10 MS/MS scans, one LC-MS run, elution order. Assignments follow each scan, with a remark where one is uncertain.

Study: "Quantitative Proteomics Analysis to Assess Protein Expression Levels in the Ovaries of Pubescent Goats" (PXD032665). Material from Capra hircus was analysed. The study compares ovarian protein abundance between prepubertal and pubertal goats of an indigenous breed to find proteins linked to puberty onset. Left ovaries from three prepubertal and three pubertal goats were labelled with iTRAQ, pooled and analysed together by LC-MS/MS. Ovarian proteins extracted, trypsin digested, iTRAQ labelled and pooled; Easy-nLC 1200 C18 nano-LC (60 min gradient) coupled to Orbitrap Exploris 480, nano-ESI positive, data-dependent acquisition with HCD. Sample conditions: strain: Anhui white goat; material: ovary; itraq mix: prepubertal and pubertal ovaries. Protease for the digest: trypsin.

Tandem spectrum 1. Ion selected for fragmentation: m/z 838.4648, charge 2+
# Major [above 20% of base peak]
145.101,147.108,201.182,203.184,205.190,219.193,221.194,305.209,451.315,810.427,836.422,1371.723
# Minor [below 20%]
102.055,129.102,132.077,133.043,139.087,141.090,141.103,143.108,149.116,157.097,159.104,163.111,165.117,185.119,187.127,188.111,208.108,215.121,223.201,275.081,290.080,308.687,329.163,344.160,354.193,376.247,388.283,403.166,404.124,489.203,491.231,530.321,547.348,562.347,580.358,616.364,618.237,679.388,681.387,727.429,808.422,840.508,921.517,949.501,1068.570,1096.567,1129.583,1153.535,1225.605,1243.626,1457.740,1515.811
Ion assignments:
451.315  y1
305.209  whole tag
836.422  b4
727.429  y3
580.358  y2
547.348  b2
949.501  b5
840.508  y4
1225.605  b7
808.422  a4
1096.567  b6
1243.626  y7
133.043  C(cam) immonium
562.347  y2-H2O
102.055  E immonium
1068.570  a6
530.321  b2-NH3
679.388  a3
1129.583  y6
Likeliest peptide: K[+304.2054]NC[+57.0215]ELFEK[+304.2054] (60%) / [+304.2054]-KNC[+57.0215]ELFEK[+304.2054] (30%)
Same sequence; the site is what is uncertain.
Measured neutral mass: 1674.915 Da

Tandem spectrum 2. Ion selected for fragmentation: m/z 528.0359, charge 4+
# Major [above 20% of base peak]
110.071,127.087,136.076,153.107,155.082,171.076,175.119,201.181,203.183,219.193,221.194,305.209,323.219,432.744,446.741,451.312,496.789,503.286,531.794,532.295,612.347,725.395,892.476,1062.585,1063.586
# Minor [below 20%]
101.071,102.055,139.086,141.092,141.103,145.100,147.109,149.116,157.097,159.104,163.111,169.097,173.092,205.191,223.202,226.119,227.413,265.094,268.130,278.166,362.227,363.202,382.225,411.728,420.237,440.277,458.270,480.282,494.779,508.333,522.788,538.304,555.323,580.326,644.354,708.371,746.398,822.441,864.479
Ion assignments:
725.395  y7
532.295  b8(2+) M+1
531.794  b8(2+)
446.741  b6(2+)
892.476  b6
175.119  y1
1063.586  b8 M+1
503.286  b7(2+)
1062.585  b8
612.347  y6
746.398  b5-NH3
411.728  y8(2+)
363.202  y7(2+)
522.788  b8-H2O(2+)
822.441  y8
226.119  int GPA
102.055  E immonium
580.326  b9(2+)
864.479  a6
458.270  y4
538.304  y5-NH3
644.354  b11(2+)
555.323  y5
382.225  b5(2+)
494.779  b7-NH3(2+)
278.166  y5(2+)
708.371  y7-NH3
268.130  int GPP[+15.9949]
Likeliest peptide: [+304.2054]-RGSTGEIGPAGPP[+15.9949]GPP[+15.9949]GLR (75%)
Measured neutral mass: 2108.114 Da

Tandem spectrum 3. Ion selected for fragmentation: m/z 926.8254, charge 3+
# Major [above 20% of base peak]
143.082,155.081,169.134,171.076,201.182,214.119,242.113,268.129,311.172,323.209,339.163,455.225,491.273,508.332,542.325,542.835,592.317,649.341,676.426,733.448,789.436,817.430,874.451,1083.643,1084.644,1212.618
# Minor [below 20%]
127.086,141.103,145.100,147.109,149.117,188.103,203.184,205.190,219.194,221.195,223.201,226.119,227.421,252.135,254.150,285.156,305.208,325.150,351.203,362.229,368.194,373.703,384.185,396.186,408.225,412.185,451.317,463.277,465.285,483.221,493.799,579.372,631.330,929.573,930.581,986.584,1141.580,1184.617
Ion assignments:
874.451  b7
817.430  b6
649.341  b4
491.273  b2
592.317  b3
789.436  a6
451.317  y1
351.203  int VGPP
362.229  b1
1184.617  b10
226.119  int GPA
252.135  int GPP
631.330  b4-H2O
305.208  whole tag
254.150  int VGP
463.277  a2
Likeliest peptide: [+304.2054]-GETGPAGRPGEVGPPGPPGPAGEK[+304.2054] as its M+2 isotope (55%)
Measured neutral mass: 2777.454 Da (M+2 peak)

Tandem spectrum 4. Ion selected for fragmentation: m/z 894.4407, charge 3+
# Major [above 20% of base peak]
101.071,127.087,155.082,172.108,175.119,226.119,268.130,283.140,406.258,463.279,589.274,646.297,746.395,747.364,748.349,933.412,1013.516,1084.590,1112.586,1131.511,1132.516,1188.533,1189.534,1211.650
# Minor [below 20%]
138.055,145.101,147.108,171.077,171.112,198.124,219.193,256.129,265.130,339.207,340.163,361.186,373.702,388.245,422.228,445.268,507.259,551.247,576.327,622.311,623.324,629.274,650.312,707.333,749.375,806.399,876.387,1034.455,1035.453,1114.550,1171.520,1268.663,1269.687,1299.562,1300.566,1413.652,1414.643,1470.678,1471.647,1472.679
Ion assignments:
746.395  b5
1189.534  y12 M+1
1188.533  y12
127.087  int GP-CO
1132.516  y11 M+1
1013.516  b8
226.119  int PQ
1131.511  y11
155.082  int GP
1112.586  b9
463.279  b2
646.297  y6
933.412  y9
175.119  y1
406.258  b1
1084.590  a9
101.071  Q immonium
283.140  int GPQ
1211.650  b10
268.130  int P[+15.9949]GP
589.274  y5
1035.453  y10 M+1
1034.455  y10
1268.663  b11
361.186  y3
1300.566  y13-NH3 M+1
876.387  y8
340.163  int GPQG
1470.678  y15
445.268  b2-H2O
1299.562  y13-NH3
551.247  int P[+15.9949]P[+15.9949]GPP[+15.9949]G
171.077  int GP[+15.9949]
1171.520  y12-NH3
707.333  y14(2+)
198.124  int PQ-CO
1413.652  y14
576.327  b3
629.274  y6-NH3
256.129  int GPT
Likeliest peptide: [+304.2054]-TGP[+15.9949]P[+15.9949]GPP[+15.9949]GVVGPQGPTGETGPMGER (75%)
Measured neutral mass: 2680.300 Da

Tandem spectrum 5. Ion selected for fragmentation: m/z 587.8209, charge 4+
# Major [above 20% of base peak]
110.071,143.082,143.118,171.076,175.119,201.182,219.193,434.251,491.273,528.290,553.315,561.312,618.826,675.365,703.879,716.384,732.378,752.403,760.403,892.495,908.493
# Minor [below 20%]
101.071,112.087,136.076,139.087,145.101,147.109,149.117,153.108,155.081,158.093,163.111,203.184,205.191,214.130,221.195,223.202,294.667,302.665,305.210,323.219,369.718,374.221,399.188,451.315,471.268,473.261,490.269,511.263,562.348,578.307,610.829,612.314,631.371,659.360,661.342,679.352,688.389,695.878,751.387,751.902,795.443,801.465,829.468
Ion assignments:
561.312  y12(2+)
716.384  b5
491.273  b2
760.403  y16(2+)
171.076  int P[+15.9949]G
618.826  y13(2+)
908.493  y10
703.879  y15(2+)
175.119  y1
434.251  b1
143.082  int P[+15.9949]G-CO
528.290  y6
675.365  y14(2+)
659.360  b4
829.468  b6
473.261  b2-H2O
471.268  y5
511.263  y6-NH3
631.371  a4
112.087  R-NH3 immonium
158.093  y1-NH3
399.188  int P[+15.9949]GID
688.389  a5
795.443  y9
155.081  int GP
374.221  y4
612.314  int P[+15.9949]GIDGR
751.387  y16-H2O(2+)
214.130  int GR
751.902  y16-NH3(2+)
369.718  y8(2+)
Likeliest peptide: [+304.2054]-EGPAGLP[+15.9949]GIDGRP[+15.9949]GPIGPAGAR (75%)
Measured neutral mass: 2347.254 Da

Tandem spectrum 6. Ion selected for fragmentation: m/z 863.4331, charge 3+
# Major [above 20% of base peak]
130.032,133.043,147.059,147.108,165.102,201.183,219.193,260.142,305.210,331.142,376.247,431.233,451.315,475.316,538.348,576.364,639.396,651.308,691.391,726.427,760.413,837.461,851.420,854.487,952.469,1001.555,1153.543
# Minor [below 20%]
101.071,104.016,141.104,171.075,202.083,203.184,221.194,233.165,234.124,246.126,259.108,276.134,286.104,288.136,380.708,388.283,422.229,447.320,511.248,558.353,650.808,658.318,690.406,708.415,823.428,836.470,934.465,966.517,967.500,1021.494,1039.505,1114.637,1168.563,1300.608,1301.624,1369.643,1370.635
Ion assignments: no assignments
Likeliest peptide: no reliable match
Measured neutral mass: 2587.277 Da

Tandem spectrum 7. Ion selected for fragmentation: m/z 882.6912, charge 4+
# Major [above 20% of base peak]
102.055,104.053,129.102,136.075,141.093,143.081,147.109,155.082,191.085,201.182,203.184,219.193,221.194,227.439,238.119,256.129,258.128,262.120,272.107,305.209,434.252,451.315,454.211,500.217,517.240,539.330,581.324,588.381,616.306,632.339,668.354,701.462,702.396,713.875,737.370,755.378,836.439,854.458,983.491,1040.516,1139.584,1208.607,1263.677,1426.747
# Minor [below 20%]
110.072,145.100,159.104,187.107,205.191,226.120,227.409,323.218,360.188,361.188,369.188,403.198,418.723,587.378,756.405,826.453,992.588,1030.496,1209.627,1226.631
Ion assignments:
1040.516  b7
1263.677  y7
451.315  y1
588.381  y2
434.252  b1
755.378  b4
854.458  b5
737.370  b4-H2O
632.339  y7(2+)
983.491  b6
136.075  Y immonium
1208.607  b9-H2O
104.053  M immonium
256.129  int PGT
713.875  y8(2+)
581.324  b2
262.120  int FN
1139.584  b8
238.119  int PGT-H2O
155.082  int PG
836.439  b5-H2O
1426.747  y8
272.107  int PC[+71.0371]
668.354  b3
517.240  int PGTFN
616.306  int PGTFNV
701.462  y3
102.055  E immonium
110.072  H immonium
361.188  int FNV
187.107  int SV
1226.631  b9
826.453  a5
360.188  int VYP
403.198  int PGTF
992.588  y5
Likeliest peptide: [+304.2054]-EFSSVEGVSMEPGTFNVYPC[+71.0371]YQLHK[+304.2054] (70%)
Measured neutral mass: 3526.736 Da

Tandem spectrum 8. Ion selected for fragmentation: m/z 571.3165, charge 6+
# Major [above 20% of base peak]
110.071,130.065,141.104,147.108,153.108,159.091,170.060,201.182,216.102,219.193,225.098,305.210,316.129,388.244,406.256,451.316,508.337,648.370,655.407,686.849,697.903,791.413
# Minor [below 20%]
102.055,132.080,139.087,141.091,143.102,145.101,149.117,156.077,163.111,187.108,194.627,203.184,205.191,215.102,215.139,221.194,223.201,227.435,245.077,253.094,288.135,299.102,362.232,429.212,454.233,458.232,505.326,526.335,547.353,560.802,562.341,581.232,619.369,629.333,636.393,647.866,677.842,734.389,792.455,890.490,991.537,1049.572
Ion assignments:
648.370  b7(2+)
159.091  W immonium
110.071  H immonium
508.337  y2
406.256  b1
655.407  y3
305.210  whole tag
316.129  int WE
791.413  y11-NH3(2+)
697.903  b8(2+)
686.849  y9(2+)
225.098  int N[+0.9840]H-CO
451.316  y1
792.455  y4
560.802  y7(2+)
629.333  y8(2+)
505.326  b2
288.135  int WE-CO
102.055  E immonium
526.335  b5(2+)
429.212  int IWE
187.108  int DV-CO
253.094  int N[+0.9840]H
562.341  b3
677.842  y9-H2O(2+)
1049.572  y6
215.102  int DV
619.369  b4
245.077  int ED
458.232  y9(3+)
734.389  y10-H2O(2+)
Likeliest peptide: [+304.2054]-TVGGK[+304.2054]EDVIWELLN[+0.9840]HAQEHFGK[+304.2054] as its M+2 isotope (85%)
Elemental formula: C134[13C]21H242N39[15N]3O44 | Measured neutral mass: 3421.855 Da (M+2 peak)

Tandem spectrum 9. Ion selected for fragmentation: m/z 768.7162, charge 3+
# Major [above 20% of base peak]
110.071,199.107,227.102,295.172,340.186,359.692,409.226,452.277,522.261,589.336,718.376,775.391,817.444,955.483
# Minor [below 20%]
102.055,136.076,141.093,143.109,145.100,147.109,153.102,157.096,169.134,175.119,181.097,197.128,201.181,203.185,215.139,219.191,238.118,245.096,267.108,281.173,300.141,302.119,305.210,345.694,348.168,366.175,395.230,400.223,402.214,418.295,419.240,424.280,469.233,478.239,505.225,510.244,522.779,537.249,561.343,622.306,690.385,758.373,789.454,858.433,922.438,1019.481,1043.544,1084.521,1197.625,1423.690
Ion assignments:
718.376  b3
359.692  b3(2+)
452.277  b1
955.483  y9-CH4SO
110.071  H immonium
227.102  int PE
775.391  y7
295.172  b2(2+)
817.444  b4
589.336  b2
409.226  b4(2+)
199.107  int PE-CO
340.186  int PEL
245.096  int PM[+15.9949]
561.343  a2
419.240  y3
175.119  y1
789.454  a4
102.055  E immonium
402.214  y3-NH3
1019.481  y9
305.210  whole tag
690.385  a3
1423.690  y13-CH4SO
758.373  y7-NH3
169.134  int VP-CO
505.225  y4-NH3
267.108  int HE
400.223  b4-H2O(2+)
424.280  a1
1043.544  b6
1084.521  y10-CH4SO
348.168  int HEV-H2O
197.128  int VP
622.306  y11-H2O(2+)
366.175  int HEV
510.244  y9(2+)
922.438  y8
478.239  y9-CH4SO(2+)
Likeliest peptide: [+304.2054]-FHEVPELEPM[+15.9949]GPVCPFR (40%) / [+304.2054]-FHEVPELEPMGP[+15.9949]VCPFR (35%) / [+304.2054]-FHEVPELEP[+15.9949]MGPVCPFR (15%) / [+304.2054]-FHEVPELEPM[+15.9949]PGVCPFR (5%)
Measured neutral mass: 2303.127 Da

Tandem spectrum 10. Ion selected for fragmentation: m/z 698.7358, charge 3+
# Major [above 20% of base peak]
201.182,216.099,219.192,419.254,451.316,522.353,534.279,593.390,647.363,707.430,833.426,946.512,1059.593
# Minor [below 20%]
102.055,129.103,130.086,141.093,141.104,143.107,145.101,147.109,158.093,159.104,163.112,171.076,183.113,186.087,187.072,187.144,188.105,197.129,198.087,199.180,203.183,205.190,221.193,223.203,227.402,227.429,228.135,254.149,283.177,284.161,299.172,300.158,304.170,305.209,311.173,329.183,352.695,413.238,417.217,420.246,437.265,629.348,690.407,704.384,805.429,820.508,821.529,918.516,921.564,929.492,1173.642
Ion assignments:
833.426  b5
534.279  b2
946.512  b6
451.316  y1
522.353  y2
419.254  b1
707.430  y4
647.363  b3
593.390  y3
216.099  int NT
1059.593  b7
704.384  b4
198.087  int NT-H2O
102.055  E immonium
187.072  int GE
805.429  a5
305.209  whole tag
228.135  int IN
918.516  a6
1173.642  b8
186.087  int NA
690.407  y4-NH3
158.093  int NA-CO
820.508  y5
413.238  int LGEL
329.183  int INT
629.348  b3-H2O
921.564  y6
299.172  int LNA
Likeliest peptide: [+304.2054]-NN[+0.9840]LGELINTLNAAK[+304.2054] (95%) / [+304.2054]-N[+0.9840]NLGELINTLNAAK[+304.2054] (5%)
Same sequence; the site is what is uncertain.
Elemental formula: C77[13C]14H156N24[15N]2O29 | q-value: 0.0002 | Measured neutral mass: 2093.186 Da